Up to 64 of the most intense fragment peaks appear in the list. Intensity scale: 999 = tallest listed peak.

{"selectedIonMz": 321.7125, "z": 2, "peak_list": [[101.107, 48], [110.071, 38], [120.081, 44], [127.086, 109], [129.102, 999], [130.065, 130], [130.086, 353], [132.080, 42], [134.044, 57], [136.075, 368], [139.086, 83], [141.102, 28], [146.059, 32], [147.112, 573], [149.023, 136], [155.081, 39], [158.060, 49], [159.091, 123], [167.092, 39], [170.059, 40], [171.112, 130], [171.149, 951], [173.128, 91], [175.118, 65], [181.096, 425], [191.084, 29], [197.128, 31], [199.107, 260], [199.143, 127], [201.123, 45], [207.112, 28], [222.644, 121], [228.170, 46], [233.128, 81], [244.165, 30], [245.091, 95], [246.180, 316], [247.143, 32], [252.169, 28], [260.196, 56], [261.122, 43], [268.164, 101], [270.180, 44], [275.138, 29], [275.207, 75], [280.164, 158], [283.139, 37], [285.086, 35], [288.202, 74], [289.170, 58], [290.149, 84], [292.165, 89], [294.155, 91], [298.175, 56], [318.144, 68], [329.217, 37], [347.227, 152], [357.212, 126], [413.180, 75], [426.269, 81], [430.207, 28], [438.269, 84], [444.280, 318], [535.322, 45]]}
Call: VVLAIAG
How sure: speculative, 35%
Competing matches: anything else, fair, 65%
Matched peaks:
171.149,a2
199.143,b2
444.280,y5

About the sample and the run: This sample is of Rattus norvegicus origin. The sample: method: nanoLC-MS/MS, data-dependent acquisition, label-free. Digestion: trypsin.